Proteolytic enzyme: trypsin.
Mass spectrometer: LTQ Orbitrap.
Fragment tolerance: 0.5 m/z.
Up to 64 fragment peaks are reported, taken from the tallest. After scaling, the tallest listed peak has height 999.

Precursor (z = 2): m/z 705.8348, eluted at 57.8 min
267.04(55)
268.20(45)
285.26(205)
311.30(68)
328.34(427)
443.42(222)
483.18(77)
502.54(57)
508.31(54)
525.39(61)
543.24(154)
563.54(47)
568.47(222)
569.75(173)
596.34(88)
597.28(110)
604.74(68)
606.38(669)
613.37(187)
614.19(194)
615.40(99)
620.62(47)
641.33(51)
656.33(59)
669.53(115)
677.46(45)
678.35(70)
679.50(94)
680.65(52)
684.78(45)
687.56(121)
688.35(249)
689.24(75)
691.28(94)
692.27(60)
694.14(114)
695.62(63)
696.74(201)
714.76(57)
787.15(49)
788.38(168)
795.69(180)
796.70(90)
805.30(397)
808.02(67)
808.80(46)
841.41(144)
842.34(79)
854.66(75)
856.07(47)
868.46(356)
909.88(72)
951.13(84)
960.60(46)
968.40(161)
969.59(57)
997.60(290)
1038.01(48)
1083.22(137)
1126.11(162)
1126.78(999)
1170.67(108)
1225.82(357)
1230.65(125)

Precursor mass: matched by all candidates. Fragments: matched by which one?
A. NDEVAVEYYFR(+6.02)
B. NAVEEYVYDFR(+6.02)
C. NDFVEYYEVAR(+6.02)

Candidate B. Number of matched b and y ions: 3 for A, 15 for B and 1 for C.

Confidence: high, 99%
Assignments:
  285.26 b3
  311.30 y2-NH3
  328.34 y2
  443.42 y3
  525.39 b5-H2O
  543.24 b5
  606.38 y4
  613.37 y9(2+)
  678.35 a6
  688.35 b6-H2O or y5-NH3
  696.74 parent-H2O(2+)
  788.38 b7-NH3
  805.30 b7
  868.46 y6
  968.40 b8
  969.59 b8+i
  997.60 y7
  1126.78 y8
  1225.82 y9
  1230.65 b10